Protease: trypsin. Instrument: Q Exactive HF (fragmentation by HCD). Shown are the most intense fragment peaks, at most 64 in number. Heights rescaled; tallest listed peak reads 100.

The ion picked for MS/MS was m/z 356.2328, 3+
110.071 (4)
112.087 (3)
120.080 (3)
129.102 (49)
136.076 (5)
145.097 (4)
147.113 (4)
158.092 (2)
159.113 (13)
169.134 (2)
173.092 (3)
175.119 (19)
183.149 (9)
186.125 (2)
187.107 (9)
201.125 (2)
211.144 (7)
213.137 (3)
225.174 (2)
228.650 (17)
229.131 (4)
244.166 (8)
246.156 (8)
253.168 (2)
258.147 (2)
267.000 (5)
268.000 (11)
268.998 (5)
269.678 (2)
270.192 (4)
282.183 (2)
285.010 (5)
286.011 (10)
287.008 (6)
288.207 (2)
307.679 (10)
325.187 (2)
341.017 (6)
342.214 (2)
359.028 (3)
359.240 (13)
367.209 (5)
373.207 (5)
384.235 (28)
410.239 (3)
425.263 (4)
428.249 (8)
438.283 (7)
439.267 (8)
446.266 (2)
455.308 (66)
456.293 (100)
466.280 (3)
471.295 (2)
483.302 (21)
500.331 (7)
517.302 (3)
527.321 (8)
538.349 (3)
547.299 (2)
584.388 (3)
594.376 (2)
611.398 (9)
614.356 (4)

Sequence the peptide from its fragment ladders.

The precursor ion at m/z 356.2328 carries charge 3+, so its neutral mass is 1065.677 Da.

The y ions, taken from the C-terminus, build up from water plus a proton (19.018):
y1 175.119: +156.101 = R
y2 246.156: +71.037 = A
y3 359.240: +113.084 = L/I
y4 456.293: +97.053 = P
y5 584.388: +128.095 = K
Delta (MH+ - last y): 482.30 = an unread stretch

b series, read from the N-terminus, beginning at a proton (1.007):
b2 270.192: +269.185 = a gap that may be L/I + R (this step gives no order)
b3 384.235: +114.043 = N
b4 483.302: +99.067 = V
b5 611.398: +128.096 = K

So far the sequence reads [269.185 Da]NVKPLAR, with masses in place of the unread parts. Leu and Ile weigh the same, so both are written L.

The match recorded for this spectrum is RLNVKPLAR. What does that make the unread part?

269.185 Da is RL, whose residues add up to 269.185.
Whole peptide: calculated 1065.677 Da, measured 1065.677.

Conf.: 0.99
Assignments: y4 456.293, a4 455.308, b3 384.235, b4 483.302, y1 175.119, y4++ 228.650, y3 359.240, internal-PL-CO 183.149, b5 611.398, y4-NH3 439.267, y2 246.156, y4-H2O 438.283, internal-PL 211.144, b3-NH3 367.209, y2-NH3 229.131, b2 270.192, b4-NH3 466.280, y5 584.388, imm R-NH3 112.087, b5-NH3 594.376, y1-NH3 158.092, internal-PLA 282.183, b2-NH3 253.168, y3-NH3 342.214